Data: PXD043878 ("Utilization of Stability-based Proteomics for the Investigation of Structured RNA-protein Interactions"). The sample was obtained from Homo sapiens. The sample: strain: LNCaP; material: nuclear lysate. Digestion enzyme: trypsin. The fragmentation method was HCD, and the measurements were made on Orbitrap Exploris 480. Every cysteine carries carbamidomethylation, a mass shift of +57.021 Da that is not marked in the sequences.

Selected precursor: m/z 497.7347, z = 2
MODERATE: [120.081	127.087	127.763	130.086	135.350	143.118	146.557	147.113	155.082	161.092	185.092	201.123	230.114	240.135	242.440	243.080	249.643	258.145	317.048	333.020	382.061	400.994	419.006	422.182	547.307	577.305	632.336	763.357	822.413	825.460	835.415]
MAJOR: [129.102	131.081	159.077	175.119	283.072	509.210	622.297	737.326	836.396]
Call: SAVDLSCSR - 99%
Modified residues: only the fixed ones
Formula: C38H67N13O16S
Calculated mass: 993.4549 Da
Bonds covered: 6 of 8
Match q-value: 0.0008
Protein's organism: Homo sapiens
Observed mass: 993.455 Da
Order taken from the database: S1-A2, C7-S8
Labelled peaks:
- 131.081: a2
- 159.077: b2
- 175.119: y1
- 201.123: internal LS
- 240.135: b3-H2O
- 258.145: b3
- 422.182: y3
- 509.210: y4
- 622.297: y5
- 737.326: y6
- 836.396: y7